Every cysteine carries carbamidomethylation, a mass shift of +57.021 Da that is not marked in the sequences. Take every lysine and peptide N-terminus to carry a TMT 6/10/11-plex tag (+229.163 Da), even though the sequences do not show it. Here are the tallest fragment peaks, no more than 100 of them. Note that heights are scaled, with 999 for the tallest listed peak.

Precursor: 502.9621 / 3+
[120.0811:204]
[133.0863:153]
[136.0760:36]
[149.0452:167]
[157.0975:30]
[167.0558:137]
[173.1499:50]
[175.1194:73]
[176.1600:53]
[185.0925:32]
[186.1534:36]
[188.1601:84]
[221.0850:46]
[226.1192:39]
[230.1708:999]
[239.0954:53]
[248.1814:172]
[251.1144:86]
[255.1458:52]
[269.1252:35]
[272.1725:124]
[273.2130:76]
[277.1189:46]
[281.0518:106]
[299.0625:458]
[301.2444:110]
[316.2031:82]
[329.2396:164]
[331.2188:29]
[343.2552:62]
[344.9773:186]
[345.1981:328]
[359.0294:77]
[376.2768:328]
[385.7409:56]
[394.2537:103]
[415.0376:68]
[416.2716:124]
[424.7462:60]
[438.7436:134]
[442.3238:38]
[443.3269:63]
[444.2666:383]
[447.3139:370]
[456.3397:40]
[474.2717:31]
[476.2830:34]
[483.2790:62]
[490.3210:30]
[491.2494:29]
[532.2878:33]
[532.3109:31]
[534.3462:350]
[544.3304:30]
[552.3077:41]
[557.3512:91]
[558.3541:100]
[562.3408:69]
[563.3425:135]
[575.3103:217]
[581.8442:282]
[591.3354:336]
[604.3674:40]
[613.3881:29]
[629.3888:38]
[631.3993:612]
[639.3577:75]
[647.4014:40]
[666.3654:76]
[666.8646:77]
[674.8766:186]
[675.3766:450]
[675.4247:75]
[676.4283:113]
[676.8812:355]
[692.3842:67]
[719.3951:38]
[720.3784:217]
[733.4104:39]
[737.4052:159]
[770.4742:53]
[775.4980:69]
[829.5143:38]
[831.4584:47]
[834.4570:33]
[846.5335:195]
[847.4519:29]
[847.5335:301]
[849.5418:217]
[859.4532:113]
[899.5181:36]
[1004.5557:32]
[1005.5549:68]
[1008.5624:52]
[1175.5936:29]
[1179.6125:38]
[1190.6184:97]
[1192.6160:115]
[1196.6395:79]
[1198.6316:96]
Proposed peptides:
1. DVFERPSAK | 0.99
Mods: only the fixed ones; Precursor mass error: +2.5 ppm; Bonds covered: 8 of 8; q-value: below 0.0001; Neutral mass: 1505.864 Da
Peak labels:
ion	m/z
F immonium	120.08
cleaved tag	230.17
y4++	316.20
b1	345.20
y1	376.28
y5-NH3++	385.74
y5++	394.25
a2	416.27
b5++	438.74
b2	444.27
y2	447.31
int(VFER)	532.29
y7++	532.31
y3	534.35
a3	563.34
y8++	581.84
b3	591.34
y4-H2O	613.39
y4	631.40
a4	692.38
b4	720.38
y5-NH3	770.47
b5-NH3	859.45
y6-NH3	899.52

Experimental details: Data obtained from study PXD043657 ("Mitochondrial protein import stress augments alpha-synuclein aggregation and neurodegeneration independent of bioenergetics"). Organism(s): Mus musculus. Sample details: material: spinal cord, Triton X-100 insoluble fraction; extract: 0.5% Triton X-100 insoluble fraction. Digest: trypsin. Tandem mass spectra were obtained on Orbitrap Fusion Lumos.